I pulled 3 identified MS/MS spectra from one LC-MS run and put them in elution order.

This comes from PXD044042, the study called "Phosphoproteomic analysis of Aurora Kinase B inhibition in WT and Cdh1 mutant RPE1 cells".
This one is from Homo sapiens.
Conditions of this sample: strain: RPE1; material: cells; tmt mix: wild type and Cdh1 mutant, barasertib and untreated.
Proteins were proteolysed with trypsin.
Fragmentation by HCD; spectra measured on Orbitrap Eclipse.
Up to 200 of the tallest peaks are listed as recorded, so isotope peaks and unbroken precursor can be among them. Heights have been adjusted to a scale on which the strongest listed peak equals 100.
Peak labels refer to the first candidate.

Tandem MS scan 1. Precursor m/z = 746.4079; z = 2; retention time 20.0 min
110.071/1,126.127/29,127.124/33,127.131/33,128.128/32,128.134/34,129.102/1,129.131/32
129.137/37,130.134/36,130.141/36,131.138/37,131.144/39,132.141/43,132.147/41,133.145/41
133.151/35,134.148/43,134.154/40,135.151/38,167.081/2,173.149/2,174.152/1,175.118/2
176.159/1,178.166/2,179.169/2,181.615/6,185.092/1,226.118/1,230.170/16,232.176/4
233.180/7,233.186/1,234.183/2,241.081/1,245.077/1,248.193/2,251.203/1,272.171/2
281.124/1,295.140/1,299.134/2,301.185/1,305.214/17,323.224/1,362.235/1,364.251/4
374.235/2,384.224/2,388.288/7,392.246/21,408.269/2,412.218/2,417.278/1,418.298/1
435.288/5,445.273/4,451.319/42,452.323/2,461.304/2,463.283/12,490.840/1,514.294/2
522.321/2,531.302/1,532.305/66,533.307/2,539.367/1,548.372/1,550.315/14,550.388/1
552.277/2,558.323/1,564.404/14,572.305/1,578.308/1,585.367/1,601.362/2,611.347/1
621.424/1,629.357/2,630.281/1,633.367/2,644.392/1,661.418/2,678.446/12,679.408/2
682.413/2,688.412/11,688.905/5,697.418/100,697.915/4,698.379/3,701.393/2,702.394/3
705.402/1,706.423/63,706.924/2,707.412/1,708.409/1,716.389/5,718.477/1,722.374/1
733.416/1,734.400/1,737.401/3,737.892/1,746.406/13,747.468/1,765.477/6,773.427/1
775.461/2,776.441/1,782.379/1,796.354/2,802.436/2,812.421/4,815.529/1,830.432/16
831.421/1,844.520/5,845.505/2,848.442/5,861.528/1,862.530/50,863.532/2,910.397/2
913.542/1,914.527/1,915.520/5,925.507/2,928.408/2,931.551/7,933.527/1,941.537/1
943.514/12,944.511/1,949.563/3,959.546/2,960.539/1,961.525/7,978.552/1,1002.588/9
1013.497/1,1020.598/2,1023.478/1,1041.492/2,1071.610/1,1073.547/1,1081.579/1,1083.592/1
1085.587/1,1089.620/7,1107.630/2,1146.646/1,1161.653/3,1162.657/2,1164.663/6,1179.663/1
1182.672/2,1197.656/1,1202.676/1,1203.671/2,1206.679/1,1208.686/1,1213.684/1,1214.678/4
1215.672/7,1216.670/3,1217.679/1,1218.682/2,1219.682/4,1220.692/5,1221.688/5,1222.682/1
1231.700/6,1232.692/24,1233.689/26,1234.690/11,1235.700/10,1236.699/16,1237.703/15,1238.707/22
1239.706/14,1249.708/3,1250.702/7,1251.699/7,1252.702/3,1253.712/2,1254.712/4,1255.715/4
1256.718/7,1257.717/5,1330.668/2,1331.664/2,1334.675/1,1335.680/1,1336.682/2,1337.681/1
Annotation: y1 451.319, y2 564.404, y3 678.446, y4 765.477, y5 862.530, b1 392.246, b2 463.283, b3 630.281, b6 928.408, b7 1041.492, y3-17 661.418, y4-18 747.468, y4-18^2 374.235, y5-18 844.520, y5-17 845.505, y6-98 931.551, y7-98 1002.588, b2-18 445.273, b3-98 532.305, b4-98 629.357, b5-98 716.389, b5-18 796.354, b6-98 830.432, b6-18 910.397, b7-98 943.514, b7-18 1023.478, a1 364.251, a2 435.288, a7 1013.497, parent-98^2 697.418, parent-18^2 737.401, parent-17^2 737.892, parent^2 746.406, internal PS-18 167.081, internal PS 185.092, internal PSN-18 281.124, internal PSN 299.134, internal PSNI 412.218, whole tag 305.214, reporter ion 126.127, reporter ion 127.124, reporter ion 127.131, reporter ion 128.128, reporter ion 128.134, reporter ion 129.131, reporter ion 129.137, reporter ion 130.134, reporter ion 130.141, reporter ion 131.138, reporter ion 131.144, reporter ion 132.141, reporter ion 132.147, reporter ion 133.145, reporter ion 133.151, reporter ion 134.148, reporter ion 134.154, reporter ion 135.151, y1 13C 452.323, b3-98 13C 533.307, parent-98^2 13C 697.915, y5 13C 863.532, b7-98 13C 944.511
Leading candidate: [TMTpro]-SAS[Phospho]PSNIK[TMTpro]
Assignment confidence: near certain, 99%
Other possibilities: n/a
Mods: a TMTpro tag on the N-terminus, phosphorylation on S3 and a TMTpro tag on K8; Elemental formula: C49[13C]14H109N12[15N]4O22P; Precursor mass error: +1.4 ppm; Bond coverage: 7 of 7

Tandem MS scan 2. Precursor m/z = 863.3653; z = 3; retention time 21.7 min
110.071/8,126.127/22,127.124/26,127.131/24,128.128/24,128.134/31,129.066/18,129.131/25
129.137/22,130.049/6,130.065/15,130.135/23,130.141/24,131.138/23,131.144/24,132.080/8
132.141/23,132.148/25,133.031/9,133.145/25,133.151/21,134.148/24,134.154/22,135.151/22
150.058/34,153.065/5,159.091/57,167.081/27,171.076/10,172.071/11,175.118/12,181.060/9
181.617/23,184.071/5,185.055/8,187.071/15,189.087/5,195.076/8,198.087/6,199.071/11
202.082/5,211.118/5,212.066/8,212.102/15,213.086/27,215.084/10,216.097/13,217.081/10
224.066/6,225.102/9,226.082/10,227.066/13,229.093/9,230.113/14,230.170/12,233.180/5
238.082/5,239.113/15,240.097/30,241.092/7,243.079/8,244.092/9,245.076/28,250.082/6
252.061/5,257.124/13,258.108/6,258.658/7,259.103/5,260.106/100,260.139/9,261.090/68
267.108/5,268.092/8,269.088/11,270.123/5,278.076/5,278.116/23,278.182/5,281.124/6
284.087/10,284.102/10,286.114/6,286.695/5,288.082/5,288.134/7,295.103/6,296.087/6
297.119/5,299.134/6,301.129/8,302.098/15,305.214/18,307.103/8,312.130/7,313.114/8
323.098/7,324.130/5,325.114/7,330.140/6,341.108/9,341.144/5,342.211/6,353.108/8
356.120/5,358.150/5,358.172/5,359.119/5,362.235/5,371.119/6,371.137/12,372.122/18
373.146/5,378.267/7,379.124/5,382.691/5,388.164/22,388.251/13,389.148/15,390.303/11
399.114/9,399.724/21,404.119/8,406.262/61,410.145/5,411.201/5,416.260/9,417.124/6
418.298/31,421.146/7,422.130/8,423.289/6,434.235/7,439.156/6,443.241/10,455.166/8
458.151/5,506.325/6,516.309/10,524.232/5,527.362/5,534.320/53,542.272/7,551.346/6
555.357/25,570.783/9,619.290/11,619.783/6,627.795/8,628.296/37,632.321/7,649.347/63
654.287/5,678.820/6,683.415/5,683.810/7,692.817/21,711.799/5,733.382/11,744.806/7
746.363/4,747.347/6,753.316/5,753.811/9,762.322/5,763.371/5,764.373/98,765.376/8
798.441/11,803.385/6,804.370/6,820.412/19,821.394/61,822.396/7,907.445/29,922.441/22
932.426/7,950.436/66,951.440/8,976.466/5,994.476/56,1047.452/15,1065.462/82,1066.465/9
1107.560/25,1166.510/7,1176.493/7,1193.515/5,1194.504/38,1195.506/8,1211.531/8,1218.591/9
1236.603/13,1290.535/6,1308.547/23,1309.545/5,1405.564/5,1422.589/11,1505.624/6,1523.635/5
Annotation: y1 150.058, y2 278.116, b1 406.262, b2 534.320, b3 649.347, b4 764.373, b5 821.394, b6 950.436, b7 1065.462, b8 1194.504, b9 1308.547, b10 1422.589, b11 1523.635, y2-18 260.106, y2-17 261.090, y3-18 388.164, y3-17 389.148, b2-18 516.309, b3-17 632.321, b4-18 746.363, b4-17 747.347, b5-18 803.385, b5-17 804.370, b6-18 932.426, b7-18 1047.452, b8-18 1176.493, b9-18 1290.535, b10-17 1405.564, b11-18 1505.624, a1 378.267, a2 506.325, a6 922.441, a8 1166.510, internal ST-18 171.076, internal NG 172.071, internal NS-18 184.071, internal GE 187.071, internal ST 189.087, internal NT-18 198.087, internal NS 202.082, internal TQ-18 212.102, internal NT 216.097, internal ED-28 217.081, internal ED-18 227.066, internal NN 229.093, internal TQ 230.113, internal GNS-18 241.092, internal QD 244.092, internal ED 245.076, internal QQ 257.124, internal GNS 259.103, internal TW-28 260.139, internal TW-18 270.123, internal DGE-18 284.087, internal NGN 286.114, internal DDG 288.082, internal TW 288.134, internal WN 301.129, internal DGE 302.098, internal NNT-18 312.130, internal NNT 330.140, internal WNG 358.150, internal TQQ 358.172, internal QDD 359.119, internal NGNS 373.146, internal DDGE 417.124, W immonium 159.091, whole tag 305.214, reporter ion 126.127, reporter ion 127.124, reporter ion 127.131, reporter ion 128.128, reporter ion 128.134, reporter ion 129.131, reporter ion 129.137, reporter ion 130.135, reporter ion 130.141, reporter ion 131.138, reporter ion 131.144, reporter ion 132.141, reporter ion 132.148, reporter ion 133.145, reporter ion 133.151, reporter ion 134.148, reporter ion 134.154, reporter ion 135.151, b4 13C 765.376, b5 13C 822.396, b6 13C 951.440, b7 13C 1066.465, b8 13C 1195.506, b9 13C 1309.545
Leading candidate: [TMTpro]-TQDDGEDENNTWNGNSTQQM
Assignment confidence: near certain, 99%
Other possibilities: n/a
Mods: a TMTpro tag on the N-terminus; Elemental formula: C96[13C]7H155N29[15N]2O45S; Precursor mass error: +2.0 ppm; Bond coverage: 13 of 19

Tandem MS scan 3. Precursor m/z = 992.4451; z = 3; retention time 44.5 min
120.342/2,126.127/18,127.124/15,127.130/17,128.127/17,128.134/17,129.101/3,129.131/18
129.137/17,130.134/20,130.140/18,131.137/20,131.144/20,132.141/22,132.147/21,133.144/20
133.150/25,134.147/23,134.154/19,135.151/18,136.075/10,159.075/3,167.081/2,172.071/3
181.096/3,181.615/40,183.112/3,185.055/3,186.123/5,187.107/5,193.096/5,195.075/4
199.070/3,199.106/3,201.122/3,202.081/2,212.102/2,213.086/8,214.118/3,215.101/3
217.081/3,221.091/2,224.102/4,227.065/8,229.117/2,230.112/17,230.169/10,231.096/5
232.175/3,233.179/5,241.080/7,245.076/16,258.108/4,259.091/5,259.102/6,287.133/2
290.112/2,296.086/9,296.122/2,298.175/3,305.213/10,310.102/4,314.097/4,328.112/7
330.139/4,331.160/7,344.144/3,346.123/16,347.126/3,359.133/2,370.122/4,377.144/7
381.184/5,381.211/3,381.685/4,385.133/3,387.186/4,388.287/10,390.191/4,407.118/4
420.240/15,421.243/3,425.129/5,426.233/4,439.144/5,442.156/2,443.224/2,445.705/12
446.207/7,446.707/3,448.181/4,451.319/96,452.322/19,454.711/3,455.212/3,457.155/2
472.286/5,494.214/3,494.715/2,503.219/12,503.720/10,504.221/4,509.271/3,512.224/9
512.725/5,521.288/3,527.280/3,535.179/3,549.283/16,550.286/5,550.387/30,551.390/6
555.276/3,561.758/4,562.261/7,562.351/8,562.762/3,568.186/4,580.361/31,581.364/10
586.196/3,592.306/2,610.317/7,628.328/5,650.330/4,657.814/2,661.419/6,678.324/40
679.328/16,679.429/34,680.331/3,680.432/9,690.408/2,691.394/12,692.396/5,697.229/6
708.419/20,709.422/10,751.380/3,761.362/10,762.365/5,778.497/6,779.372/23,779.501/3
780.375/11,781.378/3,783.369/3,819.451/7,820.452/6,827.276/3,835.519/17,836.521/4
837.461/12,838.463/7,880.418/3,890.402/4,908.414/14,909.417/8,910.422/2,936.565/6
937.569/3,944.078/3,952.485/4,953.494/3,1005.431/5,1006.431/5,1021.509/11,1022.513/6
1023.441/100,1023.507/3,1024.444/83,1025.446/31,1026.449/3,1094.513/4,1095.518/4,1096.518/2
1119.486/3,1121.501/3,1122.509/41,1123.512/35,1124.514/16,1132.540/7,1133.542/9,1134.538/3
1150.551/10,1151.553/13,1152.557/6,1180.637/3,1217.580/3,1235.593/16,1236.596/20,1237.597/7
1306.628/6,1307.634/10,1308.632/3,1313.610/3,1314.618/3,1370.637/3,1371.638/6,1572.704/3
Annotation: y1 451.319, y2 580.361, y3 708.419, y4 837.461, y5 952.485, y6 1119.486, b1 420.240, b2 549.283, b3 678.324, b4 779.372, b5 908.414, b6 1023.441, b7 1122.509, b8 1235.593, b9 1306.628, y2-18 562.351, y3-18 690.408, y3-17 691.394, y4-18 819.451, y6-98 1021.509, y7-98 1150.551, y8-98 1313.610, y9-98 1370.637, b4-18 761.362, b5-18 890.402, b6-18 1005.431, b8-18 1217.580, a2 521.288, a3 650.330, a4 751.380, a5 880.418, a7 1094.513, internal AS 159.075, internal NG 172.071, internal DV-28 187.107, internal GY-28 193.096, internal SN 202.081, internal ET-18 213.086, internal DV 215.101, internal ED-28 217.081, internal GY 221.091, internal ED-18 227.065, internal EQ-28 230.112, internal ET 231.096, internal EE-18 241.080, internal ED 245.076, internal EQ 258.108, internal EE 259.091, internal SNG 259.102, internal TED-18 328.112, internal ASNG 330.139, internal EDV 344.144, internal TED 346.123, Y immonium 136.075, whole tag 305.213, reporter ion 126.127, reporter ion 127.124, reporter ion 127.130, reporter ion 128.127, reporter ion 128.134, reporter ion 129.131, reporter ion 129.137, reporter ion 130.134, reporter ion 130.140, reporter ion 131.137, reporter ion 131.144, reporter ion 132.141, reporter ion 132.147, reporter ion 133.144, reporter ion 133.150, reporter ion 134.147, reporter ion 134.154, reporter ion 135.151, internal TED 13C 347.126, b1 13C 421.243, y1 13C 452.322, b2 13C 550.286, y2 13C 581.364, b3 13C 679.328, b3 13C2 680.331, y3-17 13C 692.396, y3 13C 709.422, b4-18 13C 762.365, b4 13C 780.375, b4 13C2 781.378, y4-18 13C 820.452, y4 13C 838.463, b5 13C 909.417, b5 13C2 910.422, y5 13C 953.494, b6-18 13C 1006.431, y6-98 13C 1022.513, b6 13C 1024.444, b6 13C2 1025.446, b6 13C3 1026.449, a7 13C 1095.518, a7 13C2 1096.518, b7 13C 1123.512, b7 13C2 1124.514, y7-98 13C 1151.553, y7-98 13C2 1152.557, b8 13C 1236.596, b8 13C2 1237.597, y8-98 13C 1314.618
Leading candidate: [TMTpro]-DEETEDVLASNGYES[Phospho]DEQEK[TMTpro]
Assignment confidence: near certain, 99%
Other possibilities: n/a
Mods: a TMTpro tag on the N-terminus, phosphorylation on S15 and a TMTpro tag on K20; Elemental formula: C108[13C]14H190N25[15N]4O54P; Precursor mass error: +1.1 ppm; Bond coverage: 15 of 19